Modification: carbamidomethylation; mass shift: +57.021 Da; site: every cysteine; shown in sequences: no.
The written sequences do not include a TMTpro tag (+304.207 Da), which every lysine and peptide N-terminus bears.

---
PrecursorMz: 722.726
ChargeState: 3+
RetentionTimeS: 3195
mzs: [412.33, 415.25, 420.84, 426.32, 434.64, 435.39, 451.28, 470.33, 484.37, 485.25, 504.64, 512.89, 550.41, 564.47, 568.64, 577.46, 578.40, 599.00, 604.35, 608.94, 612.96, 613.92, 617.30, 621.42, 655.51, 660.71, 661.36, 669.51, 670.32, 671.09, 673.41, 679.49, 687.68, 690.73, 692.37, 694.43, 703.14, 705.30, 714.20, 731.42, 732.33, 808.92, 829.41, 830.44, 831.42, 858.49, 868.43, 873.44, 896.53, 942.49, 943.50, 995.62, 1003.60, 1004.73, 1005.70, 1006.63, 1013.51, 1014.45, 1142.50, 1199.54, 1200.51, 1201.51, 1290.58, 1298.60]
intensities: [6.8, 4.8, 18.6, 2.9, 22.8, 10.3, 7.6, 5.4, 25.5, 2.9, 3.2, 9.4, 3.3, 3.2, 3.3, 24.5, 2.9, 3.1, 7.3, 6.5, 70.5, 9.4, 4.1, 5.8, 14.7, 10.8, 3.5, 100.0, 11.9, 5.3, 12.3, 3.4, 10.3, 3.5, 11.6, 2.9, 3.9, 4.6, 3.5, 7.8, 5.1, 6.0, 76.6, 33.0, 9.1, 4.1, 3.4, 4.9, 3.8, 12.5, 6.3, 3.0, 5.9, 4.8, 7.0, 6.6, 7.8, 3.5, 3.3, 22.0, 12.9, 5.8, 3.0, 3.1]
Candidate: ALQNHVGEALPPEMVTR
Estimated confidence: very strong
Modified residues: only the fixed ones; Elemental formula: C88[13C]7H157N25[15N]2O28S; Calculated monoisotopic mass: 2165.1588 Da; Bond coverage: 7 of 16; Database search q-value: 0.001; Protein: MTOR-associated protein MEAK7 (MEAK7, Q6P9B6); Organism: Homo sapiens; Observed mass: 2165.156 Da
Labelled peaks: 434.64 -> b5 2+, 484.37 -> b6 2+, 512.89 -> b7 2+, 577.46 -> b8 2+, 612.96 -> b9 2+, 669.51 -> b10 2+, 731.42 -> b4, 829.41 -> y7, 830.44 -> y7 13C, 868.43 -> b5, 942.49 -> y8, 943.50 -> y8 13C, 1013.51 -> y9, 1014.45 -> y9 13C, 1142.50 -> y10, 1199.54 -> y11, 1200.51 -> y11 13C, 1298.60 -> y12

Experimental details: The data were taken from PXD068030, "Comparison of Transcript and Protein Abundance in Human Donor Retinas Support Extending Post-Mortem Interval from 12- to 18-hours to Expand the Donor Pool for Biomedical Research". Organism of origin: Homo sapiens. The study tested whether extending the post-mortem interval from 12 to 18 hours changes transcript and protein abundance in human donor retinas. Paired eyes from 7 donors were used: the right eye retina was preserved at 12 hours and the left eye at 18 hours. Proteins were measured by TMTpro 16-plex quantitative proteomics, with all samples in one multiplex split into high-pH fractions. Sample details: material: retina (macular punch inferior to fovea); mixed in multiplex: post-mortem interval 12 h and 18 h, 7 donors; fraction: high pH fraction 22% acetonitrile. The proteins were cleaved with trypsin. Spectra were recorded on Orbitrap Eclipse using CID fragmentation. Fragment m/z values are accurate only to about 0.5.